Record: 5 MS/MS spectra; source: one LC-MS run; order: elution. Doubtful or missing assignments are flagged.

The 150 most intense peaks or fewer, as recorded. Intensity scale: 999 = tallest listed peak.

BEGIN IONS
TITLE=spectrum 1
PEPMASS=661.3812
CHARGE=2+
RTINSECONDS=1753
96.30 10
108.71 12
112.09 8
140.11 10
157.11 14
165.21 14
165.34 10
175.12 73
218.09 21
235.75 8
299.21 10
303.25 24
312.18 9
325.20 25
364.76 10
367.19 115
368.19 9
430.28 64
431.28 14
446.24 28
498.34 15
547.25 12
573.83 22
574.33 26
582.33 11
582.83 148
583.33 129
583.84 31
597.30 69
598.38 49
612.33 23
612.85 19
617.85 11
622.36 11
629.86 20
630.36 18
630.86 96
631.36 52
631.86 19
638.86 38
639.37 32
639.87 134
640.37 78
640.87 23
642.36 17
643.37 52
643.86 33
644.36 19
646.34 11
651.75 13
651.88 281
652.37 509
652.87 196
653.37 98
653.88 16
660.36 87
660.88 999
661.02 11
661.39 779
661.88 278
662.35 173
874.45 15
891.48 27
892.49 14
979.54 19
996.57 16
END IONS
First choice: APRPTRPDK(+56.03)AR isolated at M+1
Conf.: toss-up, 40%
Other contenders: something unlisted [toss-up, 60%]
Peak labels:
m/z 175.12: y1
m/z 430.28: y3
m/z 642.36: y5
m/z 996.57: y8
m/z 325.20: b3
m/z 891.48: b8
m/z 446.24: b8(2+)
m/z 573.83: b10(2+)
m/z 157.11: y1-H2O
m/z 979.54: y8-NH3
m/z 874.45: b8-NH3
m/z 651.88: p-H2O(2+)
m/z 652.37: p-NH3(2+)
m/z 660.88: p(2+)
m/z 112.09: imm R-NH3
m/z 431.28: y3 13C
m/z 574.33: b10(2+) 13C
m/z 643.37: y5 13C
m/z 652.87: p-NH3(2+) 13C
m/z 653.37: p-NH3(2+) 13C2
m/z 653.88: p-NH3(2+) 13C3
m/z 661.39: p(2+) 13C
m/z 661.88: p(2+) 13C2
m/z 892.49: b8 13C

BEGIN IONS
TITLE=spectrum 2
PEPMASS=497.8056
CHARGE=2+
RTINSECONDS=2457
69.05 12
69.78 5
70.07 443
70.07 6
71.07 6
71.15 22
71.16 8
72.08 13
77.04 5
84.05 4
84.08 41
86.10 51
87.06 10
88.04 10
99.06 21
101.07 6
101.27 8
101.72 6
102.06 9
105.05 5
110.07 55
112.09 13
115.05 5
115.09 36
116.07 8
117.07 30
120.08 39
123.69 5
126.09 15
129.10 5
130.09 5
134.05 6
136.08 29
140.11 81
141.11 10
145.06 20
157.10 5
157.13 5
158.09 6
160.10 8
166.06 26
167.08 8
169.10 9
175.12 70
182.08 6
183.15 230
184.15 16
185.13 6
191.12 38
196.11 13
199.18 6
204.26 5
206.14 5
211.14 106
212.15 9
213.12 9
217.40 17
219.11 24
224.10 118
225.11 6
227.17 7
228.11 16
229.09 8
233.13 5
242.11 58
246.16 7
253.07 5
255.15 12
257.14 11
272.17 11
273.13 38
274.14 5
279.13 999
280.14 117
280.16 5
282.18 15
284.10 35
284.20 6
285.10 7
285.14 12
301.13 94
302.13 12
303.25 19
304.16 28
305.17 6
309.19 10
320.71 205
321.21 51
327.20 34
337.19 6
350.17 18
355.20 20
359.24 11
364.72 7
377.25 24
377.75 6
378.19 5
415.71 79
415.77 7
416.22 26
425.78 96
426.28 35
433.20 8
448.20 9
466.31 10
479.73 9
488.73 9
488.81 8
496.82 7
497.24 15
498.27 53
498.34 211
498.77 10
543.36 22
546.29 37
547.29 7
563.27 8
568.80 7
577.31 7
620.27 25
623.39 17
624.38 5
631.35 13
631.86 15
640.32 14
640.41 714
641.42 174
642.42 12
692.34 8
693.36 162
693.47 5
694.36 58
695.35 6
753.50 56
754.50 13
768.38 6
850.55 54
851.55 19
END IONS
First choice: GSPLPK(+56.03)K(+56.03)R
Conf.: very likely, 90%
Theoretical neutral mass: 993.5971 Da | Error: -0.5 ppm | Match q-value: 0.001 | From protein: Deoxynucleotidyltransferase terminal-interacting protein 1 (DNTTIP1, Q9H147)
Peak labels:
m/z 175.12: y1
m/z 359.24: y2
m/z 543.36: y3
m/z 640.41: y4
m/z 320.71: y4(2+)
m/z 753.50: y5
m/z 377.25: y5(2+)
m/z 850.55: y6
m/z 425.78: y6(2+)
m/z 145.06: b2
m/z 242.11: b3
m/z 355.20: b4
m/z 158.09: y1-NH3
m/z 623.39: y4-NH3
m/z 224.10: b3-H2O
m/z 337.19: b4-H2O
m/z 117.07: a2
m/z 327.20: a4
m/z 488.81: p-H2O(2+)
m/z 183.15: internal PL-CO
m/z 211.14: internal PL
m/z 282.18: internal PK(+56.03)
m/z 466.31: internal PK(+56.03)K(+56.03)
m/z 70.07: imm P
m/z 86.10: imm L/I
m/z 112.09: imm R-NH3
m/z 71.07: imm P 13C
m/z 184.15: internal PL-CO 13C
m/z 212.15: internal PL 13C
m/z 225.11: b3-H2O 13C
m/z 321.21: y4(2+) 13C
m/z 377.75: y5(2+) 13C
m/z 426.28: y6(2+) 13C
m/z 641.42: y4 13C
m/z 642.42: y4 13C2
m/z 754.50: y5 13C
m/z 851.55: y6 13C

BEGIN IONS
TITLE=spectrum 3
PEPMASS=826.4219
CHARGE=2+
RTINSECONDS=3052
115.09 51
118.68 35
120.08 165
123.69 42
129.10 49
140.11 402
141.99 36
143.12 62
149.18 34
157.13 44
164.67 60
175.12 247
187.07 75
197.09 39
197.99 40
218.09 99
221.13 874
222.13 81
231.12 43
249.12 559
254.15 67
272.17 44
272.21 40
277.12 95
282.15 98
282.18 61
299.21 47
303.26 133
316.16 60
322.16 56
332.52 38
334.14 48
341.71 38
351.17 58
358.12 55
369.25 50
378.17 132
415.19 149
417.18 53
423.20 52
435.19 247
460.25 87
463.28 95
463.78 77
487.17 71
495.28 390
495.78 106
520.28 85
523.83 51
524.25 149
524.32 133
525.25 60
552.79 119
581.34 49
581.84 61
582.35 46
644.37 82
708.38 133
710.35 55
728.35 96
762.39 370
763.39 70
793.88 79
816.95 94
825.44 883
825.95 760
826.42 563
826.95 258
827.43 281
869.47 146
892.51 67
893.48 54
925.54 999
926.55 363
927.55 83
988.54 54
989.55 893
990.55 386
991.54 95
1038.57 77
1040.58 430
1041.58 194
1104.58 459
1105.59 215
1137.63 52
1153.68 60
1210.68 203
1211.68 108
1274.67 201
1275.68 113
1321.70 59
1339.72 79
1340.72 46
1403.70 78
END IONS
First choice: TFEGIDPK(+56.03)K(+56.03)TTM(+15.99)R
Conf.: very likely, 90%
Theoretical neutral mass: 1650.8287 Da | Error: +0.3 ppm | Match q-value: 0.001 | From protein: Rab GDP dissociation inhibitor beta (GDI2, P50395)
Peak labels:
m/z 175.12: y1
m/z 322.16: y2
m/z 423.20: y3
m/z 524.25: y4
m/z 708.38: y5
m/z 892.51: y6
m/z 989.55: y7
m/z 495.28: y7(2+)
m/z 1104.58: y8
m/z 552.79: y8(2+)
m/z 1274.67: y10
m/z 249.12: b2
m/z 378.17: b3
m/z 435.19: b4
m/z 460.25: y4-CH4SO
m/z 644.37: y5-CH4SO
m/z 463.28: y7-CH4SO(2+)
m/z 1040.58: y8-CH4SO
m/z 1210.68: y10-CH4SO
m/z 231.12: b2-H2O
m/z 417.18: b4-H2O
m/z 221.13: a2
m/z 187.07: internal EG
m/z 277.12: internal FE
m/z 282.18: internal PK(+56.03)
m/z 334.14: internal FEG
m/z 369.25: internal K(+56.03)K(+56.03)
m/z 415.19: internal EGID
m/z 120.08: imm F
m/z 222.13: a2 13C
m/z 463.78: y7-CH4SO(2+) 13C
m/z 495.78: y7(2+) 13C
m/z 525.25: y4 13C
m/z 990.55: y7 13C
m/z 1041.58: y8-CH4SO 13C
m/z 1105.59: y8 13C
m/z 1211.68: y10-CH4SO 13C
m/z 1275.68: y10 13C

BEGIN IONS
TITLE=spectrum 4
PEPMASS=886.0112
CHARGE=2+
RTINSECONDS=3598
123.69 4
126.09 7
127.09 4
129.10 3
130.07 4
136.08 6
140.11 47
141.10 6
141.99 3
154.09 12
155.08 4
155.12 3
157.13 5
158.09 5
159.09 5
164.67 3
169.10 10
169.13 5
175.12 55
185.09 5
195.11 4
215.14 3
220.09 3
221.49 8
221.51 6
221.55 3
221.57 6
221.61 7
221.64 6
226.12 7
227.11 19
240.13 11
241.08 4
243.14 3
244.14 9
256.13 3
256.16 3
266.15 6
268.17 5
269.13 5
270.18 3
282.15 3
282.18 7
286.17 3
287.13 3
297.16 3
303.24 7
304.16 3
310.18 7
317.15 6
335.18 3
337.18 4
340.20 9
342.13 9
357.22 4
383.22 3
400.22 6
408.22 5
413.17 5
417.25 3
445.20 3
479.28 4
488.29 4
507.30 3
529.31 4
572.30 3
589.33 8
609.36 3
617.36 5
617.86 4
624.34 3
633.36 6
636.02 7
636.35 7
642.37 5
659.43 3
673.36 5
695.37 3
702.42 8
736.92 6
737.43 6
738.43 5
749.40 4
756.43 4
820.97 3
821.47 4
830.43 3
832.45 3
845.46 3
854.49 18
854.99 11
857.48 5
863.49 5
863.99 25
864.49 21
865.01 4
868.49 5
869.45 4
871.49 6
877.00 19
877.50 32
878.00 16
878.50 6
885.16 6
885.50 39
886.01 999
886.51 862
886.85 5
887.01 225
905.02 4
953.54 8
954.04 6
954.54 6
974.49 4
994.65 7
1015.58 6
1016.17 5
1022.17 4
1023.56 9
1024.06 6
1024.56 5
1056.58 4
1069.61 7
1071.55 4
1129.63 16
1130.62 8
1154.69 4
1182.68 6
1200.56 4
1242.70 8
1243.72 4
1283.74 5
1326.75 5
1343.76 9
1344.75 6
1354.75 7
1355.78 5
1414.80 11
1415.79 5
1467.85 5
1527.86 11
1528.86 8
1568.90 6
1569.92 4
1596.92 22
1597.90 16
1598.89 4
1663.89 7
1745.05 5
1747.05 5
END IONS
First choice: SRLATLNEK(+56.03)LTALER
Conf.: very likely, 90%
Theoretical neutral mass: 1769.9999 Da | Error: +4.5 ppm | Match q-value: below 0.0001 | From protein: Protein BRICK1 (BRK1, Q8WUW1)
Peak labels:
m/z 175.12: y1
m/z 304.16: y2
m/z 417.25: y3
m/z 488.29: y4
m/z 589.33: y5
m/z 702.42: y6
m/z 1015.58: y8
m/z 1129.63: y9
m/z 1242.70: y10
m/z 1343.76: y11
m/z 1414.80: y12
m/z 1527.86: y13
m/z 244.14: b2
m/z 357.22: b3
m/z 529.31: b5
m/z 756.43: b7
m/z 1069.61: b9
m/z 1182.68: b10
m/z 1283.74: b11
m/z 642.37: b11(2+)
m/z 1354.75: b12
m/z 1467.85: b13
m/z 1596.92: b14
m/z 158.09: y1-NH3
m/z 287.13: y2-NH3
m/z 400.22: y3-NH3
m/z 572.30: y5-NH3
m/z 227.11: b2-NH3
m/z 340.20: b3-NH3
m/z 633.36: b11-H2O(2+)
m/z 1154.69: a10
m/z 1568.90: a14
m/z 877.00: p-H2O(2+)
m/z 877.50: p-NH3(2+)
m/z 886.01: p(2+)
m/z 268.17: internal LAT-H2O
m/z 286.17: internal LAT
m/z 878.00: p-NH3(2+) 13C
m/z 878.50: p-NH3(2+) 13C2
m/z 886.51: p(2+) 13C
m/z 887.01: p(2+) 13C2
m/z 1344.75: y11 13C
m/z 1415.79: y12 13C
m/z 1528.86: y13 13C
m/z 1569.92: a14 13C

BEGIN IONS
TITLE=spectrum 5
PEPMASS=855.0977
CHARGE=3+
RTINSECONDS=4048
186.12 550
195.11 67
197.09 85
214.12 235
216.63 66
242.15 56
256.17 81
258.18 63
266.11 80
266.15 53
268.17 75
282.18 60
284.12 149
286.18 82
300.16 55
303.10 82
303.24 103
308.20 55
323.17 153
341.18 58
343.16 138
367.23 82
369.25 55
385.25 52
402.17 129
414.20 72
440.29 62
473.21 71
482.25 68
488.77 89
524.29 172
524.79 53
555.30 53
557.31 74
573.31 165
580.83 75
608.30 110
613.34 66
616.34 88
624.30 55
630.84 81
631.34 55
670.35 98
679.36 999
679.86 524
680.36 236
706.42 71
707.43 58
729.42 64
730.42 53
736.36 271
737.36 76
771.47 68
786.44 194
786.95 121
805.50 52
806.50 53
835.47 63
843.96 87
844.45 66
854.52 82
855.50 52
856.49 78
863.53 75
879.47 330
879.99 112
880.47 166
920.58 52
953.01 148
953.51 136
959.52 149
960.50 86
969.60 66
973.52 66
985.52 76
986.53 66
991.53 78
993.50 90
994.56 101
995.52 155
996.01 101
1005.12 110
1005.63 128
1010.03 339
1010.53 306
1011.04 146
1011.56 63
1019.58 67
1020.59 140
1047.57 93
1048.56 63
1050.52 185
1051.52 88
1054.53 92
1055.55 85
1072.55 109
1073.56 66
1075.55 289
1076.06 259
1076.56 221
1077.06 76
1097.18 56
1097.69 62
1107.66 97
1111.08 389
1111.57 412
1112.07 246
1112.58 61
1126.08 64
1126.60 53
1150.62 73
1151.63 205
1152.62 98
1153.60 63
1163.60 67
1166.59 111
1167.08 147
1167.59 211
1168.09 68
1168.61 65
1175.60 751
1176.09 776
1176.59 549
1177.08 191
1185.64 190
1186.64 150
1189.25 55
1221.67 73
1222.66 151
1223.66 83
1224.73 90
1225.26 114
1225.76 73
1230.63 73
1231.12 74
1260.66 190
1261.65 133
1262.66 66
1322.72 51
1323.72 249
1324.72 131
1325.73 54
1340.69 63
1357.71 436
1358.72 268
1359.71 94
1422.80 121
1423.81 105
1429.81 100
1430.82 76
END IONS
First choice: NVEAMNFADIERTITELGEK(+56.03)AR
Conf.: likely, 80%
Other contenders: something unlisted [long shot, 20%]
Peak labels:
m/z 616.34: y5
m/z 729.42: y6
m/z 959.52: y8
m/z 786.44: y13(2+)
m/z 843.96: y14(2+)
m/z 879.47: y15(2+)
m/z 953.01: y16(2+)
m/z 1010.03: y17(2+)
m/z 1075.55: y18(2+)
m/z 1111.08: y19(2+)
m/z 1175.60: y20(2+)
m/z 214.12: b2
m/z 343.16: b3
m/z 414.20: b4
m/z 1166.59: y20-H2O(2+)
m/z 197.09: b2-NH3
m/z 186.12: a2
m/z 300.16: internal VEA
m/z 730.42: y6 13C
m/z 786.95: y13(2+) 13C
m/z 844.45: y14(2+) 13C
m/z 953.51: y16(2+) 13C
m/z 1010.53: y17(2+) 13C
m/z 1011.04: y17(2+) 13C2
m/z 1076.06: y18(2+) 13C
m/z 1076.56: y18(2+) 13C2
m/z 1077.06: y18(2+) 13C3
m/z 1111.57: y19(2+) 13C
m/z 1112.07: y19(2+) 13C2
m/z 1112.58: y19(2+) 13C3
m/z 1176.09: y20(2+) 13C
m/z 1176.59: y20(2+) 13C2

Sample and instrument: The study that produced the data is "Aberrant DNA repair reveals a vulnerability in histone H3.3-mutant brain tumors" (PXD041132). Organism(s): Homo sapiens. Cleaved with trypsin. Mass spectrometer Q Exactive HF, fragmentation HCD.